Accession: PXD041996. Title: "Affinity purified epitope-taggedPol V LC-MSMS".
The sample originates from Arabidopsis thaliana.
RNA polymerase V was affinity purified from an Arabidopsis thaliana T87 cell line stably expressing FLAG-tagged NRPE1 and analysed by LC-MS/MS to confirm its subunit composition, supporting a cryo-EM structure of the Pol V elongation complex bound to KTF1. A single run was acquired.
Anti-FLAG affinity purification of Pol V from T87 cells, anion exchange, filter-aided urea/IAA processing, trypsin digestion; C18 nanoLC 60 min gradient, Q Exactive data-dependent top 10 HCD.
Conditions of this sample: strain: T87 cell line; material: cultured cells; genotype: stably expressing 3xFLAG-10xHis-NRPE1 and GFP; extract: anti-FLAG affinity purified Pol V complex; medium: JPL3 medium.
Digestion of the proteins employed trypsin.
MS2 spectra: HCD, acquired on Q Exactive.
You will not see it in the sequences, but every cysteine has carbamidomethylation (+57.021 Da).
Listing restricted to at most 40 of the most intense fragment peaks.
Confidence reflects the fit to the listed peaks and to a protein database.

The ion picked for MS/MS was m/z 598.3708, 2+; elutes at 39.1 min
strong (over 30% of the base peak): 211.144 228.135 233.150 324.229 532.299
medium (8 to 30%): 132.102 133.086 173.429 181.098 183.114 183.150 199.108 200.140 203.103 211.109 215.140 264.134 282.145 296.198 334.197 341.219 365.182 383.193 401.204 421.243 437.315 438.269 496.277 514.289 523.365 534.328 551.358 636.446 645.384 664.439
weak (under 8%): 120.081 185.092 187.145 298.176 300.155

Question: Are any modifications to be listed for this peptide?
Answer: No modification to report.

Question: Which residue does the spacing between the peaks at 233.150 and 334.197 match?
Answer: Gap of 101.047 observed, consistent with residue mass 101.048 for threonine (T).

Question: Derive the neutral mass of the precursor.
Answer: 1194.727 Da, calculated as (m/z − 1.00728) × 2.

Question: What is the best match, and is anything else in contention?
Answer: LNLPILPTTTI
ID confidence: confident

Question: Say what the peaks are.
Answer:
- y1, 132.102
- y2, 233.150
- y3, 334.197
- y5, 532.299
- y6, 645.384
- b2, 228.135
- b3, 341.219
- b4, 438.269
- b5, 551.358
- b6, 664.439
- y2-18, 215.140
- y5-18, 514.289
- b2-17, 211.109
- b4-17, 421.243
- b5-17, 534.328
- a2, 200.140
- a6, 636.446
- int PT-18, 181.098
- int LP-28, 183.150
- int TT-18, 185.092
- int PT, 199.108
- int TT, 203.103
- int LP, 211.144
- int PTT-18, 282.145
- int PTT, 300.155
- int LPI, 324.229
- int PTTT, 401.204
- int LPIL, 437.315

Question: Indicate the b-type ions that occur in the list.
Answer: b2, b3, b4, b5 and b6.